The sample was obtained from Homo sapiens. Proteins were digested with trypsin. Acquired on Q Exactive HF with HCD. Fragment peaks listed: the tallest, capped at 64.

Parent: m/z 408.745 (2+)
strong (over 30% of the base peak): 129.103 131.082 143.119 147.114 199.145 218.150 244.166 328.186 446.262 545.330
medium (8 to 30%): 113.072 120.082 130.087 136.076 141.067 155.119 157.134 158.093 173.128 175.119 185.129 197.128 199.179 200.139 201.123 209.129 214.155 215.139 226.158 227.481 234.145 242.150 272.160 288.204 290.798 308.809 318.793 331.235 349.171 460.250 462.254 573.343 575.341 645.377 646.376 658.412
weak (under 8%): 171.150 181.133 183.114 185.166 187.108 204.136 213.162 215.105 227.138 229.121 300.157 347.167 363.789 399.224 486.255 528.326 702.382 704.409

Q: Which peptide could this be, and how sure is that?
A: [Carbamidomethyl]-TLVDIAK, strong

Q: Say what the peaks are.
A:
| m/z | ion |
|---|---|
| 129.103 | y1-H2O+ |
| 130.087 | y1-NH3+ |
| 131.082 | a1+ |
| 147.114 | y1+ |
| 200.139 | y2-H2O+ |
| 201.123 | y2-NH3+ |
| 218.150 | y2+ |
| 244.166 | a2+ |
| 272.160 | b2+ |
| 300.157 | internal DIA |
| 328.186 | internal LVD |
| 331.235 | y3+ |
| 399.224 | internal VDIA |
| 446.262 | y4+ |
| 486.255 | b4+ |
| 545.330 | y5+ |
| 658.412 | y6+ |

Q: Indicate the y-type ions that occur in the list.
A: y1, y2, y3, y4, y5 and y6.

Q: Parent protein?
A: T-complex protein 1 subunit eta (CCT7, Q99832), residues 78 to 84; the same sequence is also encoded elsewhere (other genes: 1).

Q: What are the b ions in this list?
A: b2 and b4.